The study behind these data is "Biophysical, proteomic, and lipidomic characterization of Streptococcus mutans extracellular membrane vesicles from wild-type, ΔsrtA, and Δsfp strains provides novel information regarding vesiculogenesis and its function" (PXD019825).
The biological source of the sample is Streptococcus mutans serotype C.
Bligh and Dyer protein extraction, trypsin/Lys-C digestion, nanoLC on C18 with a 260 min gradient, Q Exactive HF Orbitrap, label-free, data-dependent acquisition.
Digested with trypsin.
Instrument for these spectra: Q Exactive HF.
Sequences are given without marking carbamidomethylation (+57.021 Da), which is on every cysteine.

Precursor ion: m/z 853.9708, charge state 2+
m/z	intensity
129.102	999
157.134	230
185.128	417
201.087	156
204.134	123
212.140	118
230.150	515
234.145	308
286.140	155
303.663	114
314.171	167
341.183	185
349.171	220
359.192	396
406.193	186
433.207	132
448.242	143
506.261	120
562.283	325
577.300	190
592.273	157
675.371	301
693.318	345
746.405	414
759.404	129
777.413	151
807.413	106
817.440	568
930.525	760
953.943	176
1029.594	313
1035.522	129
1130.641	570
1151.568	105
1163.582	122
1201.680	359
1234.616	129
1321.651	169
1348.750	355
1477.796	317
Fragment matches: 234.145 [y2 +SK], 349.171 [y3 +D], 448.242 [y4 +V], 562.283 [y5 +N], 675.371 [y6 +L], 746.405 [y7 +A], 817.440 [y8 +A], 930.525 [y9 +L], 1029.594 [y10 +V], 1130.641 [y11 +T], 1201.680 [y12 +A], 1348.750 [y13 +F], 1477.796 [y14 +E], 230.150 [b2 +TK], 359.192 [b3 +E], 506.261 [b4 +F], 577.300 [b5 +A], 777.413 [b7 +TV], 129.102 [y1-H2O], 212.140 [b2-H2O], 341.183 [b3-H2O], 759.404 [b7-H2O]
Match: TKEFATVLAALNVDSK
Probability: 99%
Calculated mass: 1705.9251 Da | Error: +1.2 ppm | Matched intensity: 71% | Taxon: Streptococcus mutans | Neutral mass: 1705.927 Da
Probable co-eluting peptide: LAEASAQDLITWSDGK, charge 2, m/z 852.93; its peaks: 185.128 [b2], 204.134 [y2], 314.171 [b3], 406.193 [y4], 592.273 [y5], 693.318 [y6]